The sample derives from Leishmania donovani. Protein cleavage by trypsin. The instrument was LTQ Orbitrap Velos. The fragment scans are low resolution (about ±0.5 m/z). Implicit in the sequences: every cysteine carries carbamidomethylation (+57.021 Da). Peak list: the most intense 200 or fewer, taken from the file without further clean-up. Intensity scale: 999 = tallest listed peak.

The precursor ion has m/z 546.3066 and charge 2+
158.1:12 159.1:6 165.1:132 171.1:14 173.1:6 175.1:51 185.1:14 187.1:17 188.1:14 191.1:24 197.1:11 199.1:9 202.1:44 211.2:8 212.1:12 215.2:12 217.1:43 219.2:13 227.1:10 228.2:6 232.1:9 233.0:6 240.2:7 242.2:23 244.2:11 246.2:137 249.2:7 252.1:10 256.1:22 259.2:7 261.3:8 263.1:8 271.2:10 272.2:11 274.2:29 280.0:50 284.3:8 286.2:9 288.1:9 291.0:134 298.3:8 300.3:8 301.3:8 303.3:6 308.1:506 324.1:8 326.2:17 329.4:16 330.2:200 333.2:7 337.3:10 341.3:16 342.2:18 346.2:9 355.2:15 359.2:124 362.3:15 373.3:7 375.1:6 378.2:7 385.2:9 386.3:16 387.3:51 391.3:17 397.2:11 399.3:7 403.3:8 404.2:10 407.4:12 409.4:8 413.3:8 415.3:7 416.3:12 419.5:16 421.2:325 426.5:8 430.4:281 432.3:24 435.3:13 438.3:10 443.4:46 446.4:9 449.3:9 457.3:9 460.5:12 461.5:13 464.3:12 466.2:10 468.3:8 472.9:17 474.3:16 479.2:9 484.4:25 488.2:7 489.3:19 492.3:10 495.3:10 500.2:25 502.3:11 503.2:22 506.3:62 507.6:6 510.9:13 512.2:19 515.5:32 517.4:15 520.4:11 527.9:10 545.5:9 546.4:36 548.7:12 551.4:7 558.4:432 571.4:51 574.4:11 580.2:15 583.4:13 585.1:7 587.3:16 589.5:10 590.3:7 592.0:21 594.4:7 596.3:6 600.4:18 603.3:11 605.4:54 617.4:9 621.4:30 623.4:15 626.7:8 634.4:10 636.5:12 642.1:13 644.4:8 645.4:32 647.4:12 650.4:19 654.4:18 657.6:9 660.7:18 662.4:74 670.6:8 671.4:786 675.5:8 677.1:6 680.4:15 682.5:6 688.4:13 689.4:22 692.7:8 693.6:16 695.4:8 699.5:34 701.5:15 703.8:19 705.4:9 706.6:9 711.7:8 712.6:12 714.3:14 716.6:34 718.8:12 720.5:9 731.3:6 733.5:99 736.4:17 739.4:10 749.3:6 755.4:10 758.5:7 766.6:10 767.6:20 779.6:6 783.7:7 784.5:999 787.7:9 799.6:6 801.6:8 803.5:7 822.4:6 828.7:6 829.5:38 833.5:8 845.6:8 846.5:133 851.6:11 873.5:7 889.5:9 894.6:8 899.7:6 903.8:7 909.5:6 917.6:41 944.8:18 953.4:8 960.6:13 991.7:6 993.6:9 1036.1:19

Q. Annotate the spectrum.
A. 175.1 y1, 246.2 y2, 291.0 b2-NH3, 308.1 b2, 359.2 y3, 421.2 b3, 430.4 y4, 506.3 a4, 558.4 y5, 645.4 b5-NH3, 662.4 b5, 671.4 y6, 733.5 b6, 784.5 y7, 829.5 b7-NH3, 846.5 b7, 917.6 b8

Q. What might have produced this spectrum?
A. FCILQALAR
Reliability: very high, 99%

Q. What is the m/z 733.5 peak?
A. The peak at m/z 733.5 is the ion b6, which here means the first 6 residues (FCILQA), charge 1+.

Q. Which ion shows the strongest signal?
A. m/z: 784.5 | Ion: y7 | Description: the last 7 residues (ILQALAR), charge 1+

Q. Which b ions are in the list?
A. b2, b3, b5, b6, b7 and b8.

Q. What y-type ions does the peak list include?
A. y1, y2, y3, y4, y5, y6 and y7.